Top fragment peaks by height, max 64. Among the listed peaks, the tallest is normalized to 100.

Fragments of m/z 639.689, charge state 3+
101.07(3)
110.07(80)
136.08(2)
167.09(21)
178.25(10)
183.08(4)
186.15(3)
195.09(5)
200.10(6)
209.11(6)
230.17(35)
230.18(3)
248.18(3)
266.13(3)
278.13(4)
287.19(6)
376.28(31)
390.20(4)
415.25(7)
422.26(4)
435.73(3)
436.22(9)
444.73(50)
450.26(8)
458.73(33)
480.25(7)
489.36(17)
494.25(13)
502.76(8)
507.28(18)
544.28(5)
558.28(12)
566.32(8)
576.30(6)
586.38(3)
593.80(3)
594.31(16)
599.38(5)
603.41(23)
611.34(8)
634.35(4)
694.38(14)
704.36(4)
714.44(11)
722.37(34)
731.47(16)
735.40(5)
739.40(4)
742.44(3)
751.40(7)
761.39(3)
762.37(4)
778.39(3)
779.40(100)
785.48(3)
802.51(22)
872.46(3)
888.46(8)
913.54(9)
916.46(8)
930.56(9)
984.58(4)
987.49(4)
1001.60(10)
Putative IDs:
  (tmt)-GYGSQGHAQAQNLK(tmt) (0.99)
PTMs: a TMT 6/10/11-plex tag on the N-terminus and a TMT 6/10/11-plex tag on K14
Chemical formula: C77[13C]8H135N23[15N]2O25
Intensity explained: 81%
Bonds covered: 13 of 13
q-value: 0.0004
Protein: Ketol-acid reductoisomerase (NADP(+)) (ilvC, B8FU98)
Protein's organism: Desulfitobacterium hafniense
Neutral mass: 1916.045 Da
Termini: one end was not made by the enzyme
Matched peaks: imm. Q at 101.07; imm. H at 110.07; imm. Y at 136.08; internal-GH-CO at 167.09; internal-GH at 195.09; internal-AQ at 200.10; internal-HA at 209.11; cleaved tag at 230.17; internal-GHA at 266.13; b1 at 287.19; y1 at 376.28; a2 at 422.26; b2 at 450.26; b7^2 at 458.73; y2 at 489.36; b8^2 at 494.25; b3 at 507.28; b9^2 at 558.28; a4 at 566.32; b4-H2O at 576.30; y3-NH3 at 586.38; b10^2 at 593.80; b4 at 594.31; y3 at 603.41; a5 at 694.38; b5-H2O at 704.36; y4-NH3 at 714.44; b5 at 722.37; y4 at 731.47; a6 at 751.40; b6-H2O at 761.39; b6-NH3 at 762.37; b6 at 779.40; y5-NH3 at 785.48; y5 at 802.51; a7 at 888.46; y6-NH3 at 913.54; b7 at 916.46; y6 at 930.56; y7-NH3 at 984.58; b8 at 987.49; y7 at 1001.60

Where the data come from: The sample originates from Desulfitobacterium hafniense DCB-2. Conditions of this sample: strain: DCB-2; material: cells; extract: OFF-Gel peptide fraction; fraction: 12. Proteolysis was carried out with trypsin. Mass spectrometer Orbitrap Fusion Lumos, fragmentation HCD.